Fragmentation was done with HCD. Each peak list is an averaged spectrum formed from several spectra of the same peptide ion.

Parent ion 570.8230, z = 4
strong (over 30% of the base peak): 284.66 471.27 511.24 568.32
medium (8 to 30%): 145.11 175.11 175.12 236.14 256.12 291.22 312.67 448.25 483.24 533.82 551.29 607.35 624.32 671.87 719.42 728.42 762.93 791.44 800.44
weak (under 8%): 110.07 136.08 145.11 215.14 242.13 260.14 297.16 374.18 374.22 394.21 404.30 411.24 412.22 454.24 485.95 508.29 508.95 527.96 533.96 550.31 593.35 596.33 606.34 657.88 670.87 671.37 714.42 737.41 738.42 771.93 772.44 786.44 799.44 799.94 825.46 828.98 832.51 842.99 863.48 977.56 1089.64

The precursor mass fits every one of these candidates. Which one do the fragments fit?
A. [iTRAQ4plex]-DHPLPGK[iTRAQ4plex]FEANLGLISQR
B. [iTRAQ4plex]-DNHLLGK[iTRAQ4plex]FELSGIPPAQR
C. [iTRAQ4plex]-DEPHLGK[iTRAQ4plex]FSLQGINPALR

B, namely [iTRAQ4plex]-DNHLLGK[iTRAQ4plex]FELSGIPPAQR.

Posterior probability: 0.99
Ions assigned:
mz,ion
110.07,H immonium
145.11,intact tag
175.12,y1
236.14,y4(2+)
256.12,b3(2+)
260.14,b1
284.66,y5(2+)
297.16,internal PAQ
312.67,b4(2+)
374.18,b2
374.22,y3
394.21,internal PPAQ
448.25,b9(3+)
454.24,y4-NH3
471.27,y4
483.24,a3
485.95,b10(3+)
511.24,b3
533.82,b7(2+)
533.96,b12(3+)
551.29,y5-NH3
568.32,y5
596.33,a4
606.34,internal GK[iTRAQ4plex]FE
607.35,b8(2+)
624.32,b4
671.87,b9(2+)
728.42,b10(2+)
737.41,b5
738.42,y7
762.93,b11-H2O(2+)
771.93,b11(2+)
772.44,y13(2+)
791.44,b12-H2O(2+)
800.44,b12(2+)
825.46,y8
828.98,y14(2+)